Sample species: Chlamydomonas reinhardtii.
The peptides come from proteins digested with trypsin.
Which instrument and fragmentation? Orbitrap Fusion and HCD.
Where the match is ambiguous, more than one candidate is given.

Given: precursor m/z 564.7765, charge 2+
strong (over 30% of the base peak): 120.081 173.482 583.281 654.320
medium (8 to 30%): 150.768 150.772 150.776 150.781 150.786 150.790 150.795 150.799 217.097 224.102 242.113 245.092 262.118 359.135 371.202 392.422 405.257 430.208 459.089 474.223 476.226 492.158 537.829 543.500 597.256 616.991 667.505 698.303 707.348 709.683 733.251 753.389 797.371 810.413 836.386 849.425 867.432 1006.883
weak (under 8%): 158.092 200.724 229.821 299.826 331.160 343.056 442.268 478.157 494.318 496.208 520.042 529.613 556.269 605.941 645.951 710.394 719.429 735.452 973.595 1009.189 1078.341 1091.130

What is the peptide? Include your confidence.
FNGGVAPDHSK [99%]

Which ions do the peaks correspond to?
immonium F at 120.081, b2-NH3 at 245.092, b2 at 262.118, b4-NH3 at 359.135, y3 at 371.202, y5 at 583.281, y6 at 654.320, y7 at 753.389, y8 at 810.413, y9-H2O at 849.425, y9 at 867.432

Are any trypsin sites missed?
There are none.

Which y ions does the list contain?
y3, y5, y6, y7, y8 and y9.

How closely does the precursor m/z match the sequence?
We calculate m/z 564.7753, so the error is +2.2 ppm.